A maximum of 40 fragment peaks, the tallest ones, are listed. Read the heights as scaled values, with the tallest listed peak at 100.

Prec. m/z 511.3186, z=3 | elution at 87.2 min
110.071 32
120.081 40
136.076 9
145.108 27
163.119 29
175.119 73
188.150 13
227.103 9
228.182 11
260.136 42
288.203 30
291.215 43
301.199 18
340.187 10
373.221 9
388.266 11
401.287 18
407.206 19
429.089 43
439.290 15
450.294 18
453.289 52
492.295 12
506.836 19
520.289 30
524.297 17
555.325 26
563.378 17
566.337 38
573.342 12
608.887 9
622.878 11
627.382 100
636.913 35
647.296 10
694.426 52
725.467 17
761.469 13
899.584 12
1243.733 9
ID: [iTRAQ4plex]-DFLLK[iTRAQ4plex]PELLR, probability 99%
Mods: an iTRAQ 4-plex tag on the N-terminus and an iTRAQ 4-plex tag on K5
Elemental formula: C67[13C]6H122N16[15N]2O17
Monoisotopic mass: 1530.9377 Da
Matched intensity: 61%
Measured neutral mass: 1530.934 Da
Stretches of unproven order: P6-E7
Peak labels: {"F immonium": 120.081, "tag ion": 145.108, "y1": 175.119, "int. PE": 227.103, "b1": 260.136, "y2": 288.203, "int. PEL": 340.187, "y3": 401.287, "b2": 407.206, "y6(2+)": 450.294, "b5(2+)": 453.289, "a3": 492.295, "y7(2+)": 506.836, "b3": 520.289, "y8(2+)": 563.378, "b7(2+)": 566.337, "b8(2+)": 622.878, "y5": 627.382, "y9(2+)": 636.913, "y6": 899.584}

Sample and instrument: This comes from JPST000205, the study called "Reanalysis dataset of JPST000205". Species of origin: Homo sapiens. Sample details: strain: HCT116; material: cells; health: colorectal cancer; itraq mix: metastatic clone (116, 117) vs non-metastatic parent clone (114, 115). Digestion protease: trypsin. The mass spectrometer was LTQ Orbitrap Velos.